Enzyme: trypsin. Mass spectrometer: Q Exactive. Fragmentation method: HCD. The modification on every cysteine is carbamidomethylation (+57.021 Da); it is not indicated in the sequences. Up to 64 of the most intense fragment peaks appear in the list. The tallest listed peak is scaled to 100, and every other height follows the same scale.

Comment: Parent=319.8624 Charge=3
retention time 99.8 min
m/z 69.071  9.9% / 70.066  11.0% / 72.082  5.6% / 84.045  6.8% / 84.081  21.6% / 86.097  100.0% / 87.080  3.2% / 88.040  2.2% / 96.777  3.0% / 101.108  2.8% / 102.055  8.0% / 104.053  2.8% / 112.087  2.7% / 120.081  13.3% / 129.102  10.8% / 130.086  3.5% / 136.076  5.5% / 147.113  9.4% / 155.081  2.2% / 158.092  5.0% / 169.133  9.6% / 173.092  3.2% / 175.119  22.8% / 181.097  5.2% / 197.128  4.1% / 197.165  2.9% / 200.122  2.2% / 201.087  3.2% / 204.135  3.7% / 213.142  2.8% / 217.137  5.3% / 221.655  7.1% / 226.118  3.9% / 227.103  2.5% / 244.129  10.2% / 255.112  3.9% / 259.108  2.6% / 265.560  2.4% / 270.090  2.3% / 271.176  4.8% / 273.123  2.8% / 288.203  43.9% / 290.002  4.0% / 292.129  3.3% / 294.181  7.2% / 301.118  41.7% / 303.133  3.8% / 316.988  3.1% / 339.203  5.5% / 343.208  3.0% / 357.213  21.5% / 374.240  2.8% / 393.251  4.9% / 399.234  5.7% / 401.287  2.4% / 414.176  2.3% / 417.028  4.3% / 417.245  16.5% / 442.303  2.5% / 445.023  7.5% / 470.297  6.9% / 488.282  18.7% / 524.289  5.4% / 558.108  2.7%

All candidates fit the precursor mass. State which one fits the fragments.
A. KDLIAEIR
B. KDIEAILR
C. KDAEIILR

Answer: A, KDLIAEIR. Compare the matched b and y ions: 7 for A, 5 for B and 4 for C.

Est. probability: 99%
Fragment assignments:
- 84.045: imm(E-H2O)
- 84.081: imm(K-NH3)
- 86.097: imm(L/I)
- 88.040: imm(D)
- 101.108: a1
- 102.055: imm(E)
- 112.087: imm(R-NH3)
- 158.092: y1-NH3
- 173.092: int. AE-CO
- 175.119: y1
- 200.122: y3-H2O++
- 201.087: int. AE
- 226.118: b2-H2O
- 227.103: b2-NH3
- 244.129: b2
- 288.203: y2
- 339.203: b3-H2O
- 357.213: b3
- 399.234: y3-H2O
- 417.245: y3
- 442.303: a4
- 470.297: b4
- 488.282: y4